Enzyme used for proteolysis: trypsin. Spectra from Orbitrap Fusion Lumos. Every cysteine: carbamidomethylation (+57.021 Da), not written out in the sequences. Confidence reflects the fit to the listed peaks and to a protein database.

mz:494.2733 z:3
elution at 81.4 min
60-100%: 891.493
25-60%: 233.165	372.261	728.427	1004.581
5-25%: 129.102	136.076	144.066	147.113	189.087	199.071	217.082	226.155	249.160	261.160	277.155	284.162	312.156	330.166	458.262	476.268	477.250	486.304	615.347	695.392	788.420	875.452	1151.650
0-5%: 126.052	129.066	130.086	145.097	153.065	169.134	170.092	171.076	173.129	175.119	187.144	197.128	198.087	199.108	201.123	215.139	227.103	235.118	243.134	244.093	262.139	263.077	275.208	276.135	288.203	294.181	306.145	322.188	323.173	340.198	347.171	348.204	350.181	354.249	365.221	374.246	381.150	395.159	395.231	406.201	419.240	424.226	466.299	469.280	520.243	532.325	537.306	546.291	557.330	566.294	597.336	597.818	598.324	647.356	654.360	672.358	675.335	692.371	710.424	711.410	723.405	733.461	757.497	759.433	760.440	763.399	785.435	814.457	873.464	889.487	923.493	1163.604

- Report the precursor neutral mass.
  A neutral mass of 1479.798 Da follows from (m/z − 1.00728) × 3.

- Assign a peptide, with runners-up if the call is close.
  DTLFIYLENPKK (0.99)

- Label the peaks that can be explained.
  y7 = 891.493, internal LF-CO = 233.165, y6 = 728.427, y8 = 1004.581, y3 = 372.261, imm. Y = 136.076, y5 = 615.347, internal LF = 261.160, a2 = 189.087, internal PK = 226.155, b3-H2O = 312.156, internal IY-CO = 249.160, b2 = 217.082, y4 = 486.304, y1-H2O = 129.102, internal IY = 277.155, b2-H2O = 199.071, y1 = 147.113, y9 = 1151.650, b3 = 330.166, y5-H2O = 597.336, internal TL-CO = 187.144, y2 = 275.208, y4-NH3 = 469.280, internal TL = 215.139, internal FIY = 424.226, internal NPK = 340.198, y1-NH3 = 130.086, y5-NH3 = 598.324, internal TL-H2O = 197.128, internal LE = 243.134, internal YLE = 406.201, internal LFI = 374.246, internal YLEN = 520.243, internal LFIY = 537.306, y3-H2O = 354.249, internal EN = 244.093, y6-NH3 = 711.410, y6-H2O = 710.424

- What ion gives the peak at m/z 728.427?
  Peak m/z 728.427 -> y6: the last 6 residues (LENPKK), charge 1+.

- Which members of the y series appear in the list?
  y1, y2, y3, y4, y5, y6, y7, y8 and y9.

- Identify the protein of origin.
  Cytochrome c domain-containing protein (g.28514, A0A1B6G692, Cuerna arida), residues 67 to 78; the same sequence is also encoded elsewhere (other genes: 2).